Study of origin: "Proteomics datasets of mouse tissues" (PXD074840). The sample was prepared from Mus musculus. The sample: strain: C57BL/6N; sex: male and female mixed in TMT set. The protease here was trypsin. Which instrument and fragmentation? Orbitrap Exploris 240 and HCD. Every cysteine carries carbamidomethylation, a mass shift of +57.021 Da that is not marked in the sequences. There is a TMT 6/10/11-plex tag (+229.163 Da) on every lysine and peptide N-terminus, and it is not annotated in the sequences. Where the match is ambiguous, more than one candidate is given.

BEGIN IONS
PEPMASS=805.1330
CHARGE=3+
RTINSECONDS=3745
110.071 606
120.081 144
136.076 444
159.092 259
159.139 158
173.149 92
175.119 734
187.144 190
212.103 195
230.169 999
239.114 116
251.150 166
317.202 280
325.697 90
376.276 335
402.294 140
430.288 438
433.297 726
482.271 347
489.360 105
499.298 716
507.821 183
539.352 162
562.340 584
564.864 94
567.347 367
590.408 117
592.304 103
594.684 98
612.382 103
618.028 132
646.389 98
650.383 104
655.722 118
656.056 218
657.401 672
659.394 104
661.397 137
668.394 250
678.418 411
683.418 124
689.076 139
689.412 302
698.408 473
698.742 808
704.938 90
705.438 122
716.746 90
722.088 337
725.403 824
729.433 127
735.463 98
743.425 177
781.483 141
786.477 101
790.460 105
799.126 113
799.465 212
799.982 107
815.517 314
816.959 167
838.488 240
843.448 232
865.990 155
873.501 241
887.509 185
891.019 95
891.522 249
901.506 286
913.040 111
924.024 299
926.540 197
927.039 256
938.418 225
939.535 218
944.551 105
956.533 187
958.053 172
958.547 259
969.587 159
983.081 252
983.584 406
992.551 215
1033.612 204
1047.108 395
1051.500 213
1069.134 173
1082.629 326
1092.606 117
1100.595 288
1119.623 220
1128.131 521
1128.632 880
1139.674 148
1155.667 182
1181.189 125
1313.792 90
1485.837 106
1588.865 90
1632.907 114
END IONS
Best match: SLHTLFGDKLCAIPNLR, 99%
Elemental formula: C103[13C]8H183N27[15N]2O28S
Precursor error: +2.3 ppm
Explained intensity: 39%
Bonds covered: 13 of 16
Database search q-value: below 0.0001
Taxon: Mus musculus
Peak labels: 175.119 y1, 499.298 y4, 612.382 y5, 683.418 y6, 843.448 y7, 956.533 y8, 1313.792 y9, 657.401 y9^2+, 1485.837 y11, 743.425 y11^2+, 1632.907 y12, 816.959 y12^2+, 873.501 y13^2+, 924.024 y14^2+, 992.551 y15^2+, 317.202 b1, 430.288 b2, 567.347 b3, 668.394 b4, 781.483 b5, 1100.595 b8, 729.433 b9^2+, 865.990 b11^2+, 901.506 b12^2+, 958.053 b13^2+, 482.271 y4-NH3, 650.383 b4-H2O, 325.697 b4-H2O^2+, 402.294 a2, 539.352 a3, 799.126 precursor-H2O^3+, 799.465 precursor-NH3^3+, 110.071 immonium H, 120.081 immonium F, 230.169 whole tag, 958.547 b13^2+ iso1
Another precursor seems to contribute: TKPVTGNLRPEEALQALTIYEGK (4+), giving 376.276 y1, 433.297 y2, 562.340 y3, 725.403 y4, 838.488 y5, 939.535 y6